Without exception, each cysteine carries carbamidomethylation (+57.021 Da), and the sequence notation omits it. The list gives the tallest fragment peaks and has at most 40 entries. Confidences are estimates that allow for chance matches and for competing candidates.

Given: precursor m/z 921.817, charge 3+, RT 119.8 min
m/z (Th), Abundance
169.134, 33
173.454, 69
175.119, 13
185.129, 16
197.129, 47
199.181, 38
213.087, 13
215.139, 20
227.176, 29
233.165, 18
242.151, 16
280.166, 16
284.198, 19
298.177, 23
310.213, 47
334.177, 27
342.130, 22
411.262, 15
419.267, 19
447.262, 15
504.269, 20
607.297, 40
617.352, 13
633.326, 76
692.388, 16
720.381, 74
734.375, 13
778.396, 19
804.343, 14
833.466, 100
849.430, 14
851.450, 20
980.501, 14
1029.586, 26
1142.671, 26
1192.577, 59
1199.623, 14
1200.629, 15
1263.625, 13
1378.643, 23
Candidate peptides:
* ILGYLQPVTLVSTFM(ox)AAHATPPEYK	90%
Mods: oxidation on M15
Formula: C129H199N29O36S
Calculated mass: 2762.4353 Da
Explained intensity: 28%
Cleavages seen: 6 of 24
Source protein: Imidazolonepropionase (hutI, Q8RFG1)
Protein positions: 167-191
Protein's organism: Fusobacterium nucleatum
Annotated peaks:
199.181: a2
227.176: b2
280.166: int(PVT-18)
284.198: b3
298.177: int(PVT)
334.177: int(LGY)
411.262: int(PVTL)
419.267: a4
447.262: b4
633.326: y5
734.375: y6
1378.643: y12
Likely co-fragmented peptide: IHGANNIIPVLIEGEPDESFIDELK, 3+, precursor 921.48. Ions: y4 504.269, b6 607.297, y5 617.352, b7 720.381, b8 833.466, y7 851.450, y8 980.501, b10 1029.586, b11 1142.671, y10 1192.577

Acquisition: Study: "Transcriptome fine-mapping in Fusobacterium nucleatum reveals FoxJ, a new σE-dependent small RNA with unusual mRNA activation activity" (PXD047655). The sample under study is from Fusobacterium nucleatum subsp. nucleatum ATCC 23726. Recorded for this sample: strain: ATCC 23726; material: cells; genome: NZ_CP028109.1. Cleaved with trypsin. MS instrument: Orbitrap Fusion | fragmentation: HCD.